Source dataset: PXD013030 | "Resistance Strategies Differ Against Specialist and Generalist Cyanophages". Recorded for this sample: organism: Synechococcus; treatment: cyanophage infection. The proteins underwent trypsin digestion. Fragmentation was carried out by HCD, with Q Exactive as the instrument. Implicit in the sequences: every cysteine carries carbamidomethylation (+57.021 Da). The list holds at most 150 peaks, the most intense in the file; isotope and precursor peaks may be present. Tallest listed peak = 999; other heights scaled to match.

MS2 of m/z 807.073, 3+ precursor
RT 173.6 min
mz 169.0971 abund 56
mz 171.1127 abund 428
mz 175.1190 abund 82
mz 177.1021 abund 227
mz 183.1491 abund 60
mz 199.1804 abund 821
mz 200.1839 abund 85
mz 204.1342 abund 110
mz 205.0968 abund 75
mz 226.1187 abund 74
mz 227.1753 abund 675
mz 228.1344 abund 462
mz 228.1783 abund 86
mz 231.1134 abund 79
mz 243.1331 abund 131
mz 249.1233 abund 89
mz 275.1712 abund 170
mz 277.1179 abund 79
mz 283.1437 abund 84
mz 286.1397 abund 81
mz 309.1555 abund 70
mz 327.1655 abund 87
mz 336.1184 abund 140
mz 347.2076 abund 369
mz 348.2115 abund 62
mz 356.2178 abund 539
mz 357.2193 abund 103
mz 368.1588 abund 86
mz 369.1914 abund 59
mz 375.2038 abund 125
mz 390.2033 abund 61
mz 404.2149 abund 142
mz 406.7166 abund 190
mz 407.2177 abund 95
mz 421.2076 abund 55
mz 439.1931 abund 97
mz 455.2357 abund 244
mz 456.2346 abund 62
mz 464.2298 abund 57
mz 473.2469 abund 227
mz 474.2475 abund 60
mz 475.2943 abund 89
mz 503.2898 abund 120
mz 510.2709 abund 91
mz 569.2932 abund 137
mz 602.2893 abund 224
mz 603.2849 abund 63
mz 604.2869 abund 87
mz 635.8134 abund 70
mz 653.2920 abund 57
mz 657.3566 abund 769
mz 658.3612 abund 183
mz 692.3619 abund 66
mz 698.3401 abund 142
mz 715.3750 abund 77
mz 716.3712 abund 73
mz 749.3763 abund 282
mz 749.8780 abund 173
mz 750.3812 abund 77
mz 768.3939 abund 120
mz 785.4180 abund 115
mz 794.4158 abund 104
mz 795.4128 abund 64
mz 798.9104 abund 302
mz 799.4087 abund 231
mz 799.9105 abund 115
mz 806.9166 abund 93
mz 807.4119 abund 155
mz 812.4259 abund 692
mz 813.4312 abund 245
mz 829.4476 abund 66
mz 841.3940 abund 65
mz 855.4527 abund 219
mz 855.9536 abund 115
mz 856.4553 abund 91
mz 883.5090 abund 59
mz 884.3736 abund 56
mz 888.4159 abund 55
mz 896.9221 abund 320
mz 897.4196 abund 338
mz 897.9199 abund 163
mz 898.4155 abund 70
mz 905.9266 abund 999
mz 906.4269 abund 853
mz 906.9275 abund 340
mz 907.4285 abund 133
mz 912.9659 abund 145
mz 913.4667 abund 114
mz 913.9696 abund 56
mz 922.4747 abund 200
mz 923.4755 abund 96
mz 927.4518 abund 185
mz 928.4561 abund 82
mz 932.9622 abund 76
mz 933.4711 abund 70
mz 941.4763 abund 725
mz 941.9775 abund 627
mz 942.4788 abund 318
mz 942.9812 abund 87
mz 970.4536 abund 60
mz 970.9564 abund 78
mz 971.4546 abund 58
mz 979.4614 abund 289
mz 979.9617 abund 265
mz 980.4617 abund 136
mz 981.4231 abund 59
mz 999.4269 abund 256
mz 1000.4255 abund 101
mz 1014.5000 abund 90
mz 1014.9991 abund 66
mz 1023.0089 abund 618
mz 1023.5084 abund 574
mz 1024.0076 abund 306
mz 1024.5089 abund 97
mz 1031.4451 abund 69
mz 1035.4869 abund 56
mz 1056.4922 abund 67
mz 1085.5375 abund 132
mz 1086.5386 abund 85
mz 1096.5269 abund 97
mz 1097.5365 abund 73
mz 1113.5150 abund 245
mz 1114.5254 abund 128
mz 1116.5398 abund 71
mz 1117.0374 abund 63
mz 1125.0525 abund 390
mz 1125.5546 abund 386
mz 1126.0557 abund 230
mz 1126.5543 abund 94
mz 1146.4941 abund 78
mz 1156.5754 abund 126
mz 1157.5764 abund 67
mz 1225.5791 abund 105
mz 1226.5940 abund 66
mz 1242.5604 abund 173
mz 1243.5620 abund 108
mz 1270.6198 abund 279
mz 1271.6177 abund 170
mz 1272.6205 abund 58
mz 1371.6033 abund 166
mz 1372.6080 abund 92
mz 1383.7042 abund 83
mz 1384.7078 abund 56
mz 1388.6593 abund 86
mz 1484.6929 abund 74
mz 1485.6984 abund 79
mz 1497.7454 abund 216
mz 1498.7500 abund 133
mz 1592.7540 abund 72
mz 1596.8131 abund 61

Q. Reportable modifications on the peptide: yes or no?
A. No modification to report.

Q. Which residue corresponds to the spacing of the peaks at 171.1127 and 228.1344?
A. Observed difference: 57.0217. Matching residue: glycine (G). Residue mass: 57.0215.

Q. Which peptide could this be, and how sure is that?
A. AVGFYGDLVNINAYHQPGVEAGK, probability 0.99

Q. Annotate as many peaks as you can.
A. 657.3566 is y7, 941.4763 is y18²⁺, 941.9775 is y18²⁺+i, 1023.0089 is y19²⁺, 1023.5084 is y19²⁺+i, 228.1344 is b3, 171.1127 is b2, 1125.0525 is y21²⁺, 1125.5546 is y21²⁺+i, 347.2076 is a4, 942.4788 is y18²⁺+2i, 1024.0076 is y19²⁺+2i, 798.9104 is y15²⁺, 749.3763 is y14²⁺, 1270.6198 is y12, 799.4087 is y15²⁺+i, 1126.0557 is y21²⁺+2i, 855.4527 is y16²⁺, 1497.7454 is b14, 922.4747 is b9, 658.3612 is y7+i, 749.8780 is y14²⁺+i, 1271.6177 is y12+i, 275.1712 is y3, 912.9659 is y17²⁺, 404.2149 is y4, 336.1184 is internal YGD, 1498.7500 is b14+i, 1085.5375 is y10, 1156.5754 is y11, 375.2038 is b4, 768.3939 is y8-NH3, 785.4180 is y8, 799.9105 is y15²⁺+2i, 855.9536 is y16²⁺+i, 913.4667 is y17²⁺+i, 204.1342 is y2, 1024.5089 is y19²⁺+3i, 923.4755 is b9+i, 1126.5543 is y21²⁺+3i, 856.4553 is y16²⁺+2i, 1014.5000 is y19-NH3²⁺, 942.9812 is y18²⁺+3i, 368.1588 is internal GFY, 1086.5386 is y10+i, 1383.7042 is y13, 286.1397 is internal GDL, 750.3812 is y14²⁺+2i, 932.9622 is y18-NH3²⁺, 1116.5398 is y21-NH3²⁺, 933.4711 is y18-NH3²⁺+i, 635.8134 is y12²⁺, 1157.5764 is y11+i, 692.3619 is y13²⁺, 1014.9991 is y19-NH3²⁺+i, 1117.0374 is y21-NH3²⁺+i, 348.2115 is a4+i, 1596.8131 is y15, 1272.6205 is y12+2i, 913.9696 is y17²⁺+2i, 1384.7078 is y13+i

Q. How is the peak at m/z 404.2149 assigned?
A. mz=404.2149; ion=y4; description=the last 4 residues (EAGK), charge 1+

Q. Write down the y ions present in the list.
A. y2, y3, y4, y7, y8, y10, y11, y12, y13, y14, y15, y16, y17, y18, y19 and y21.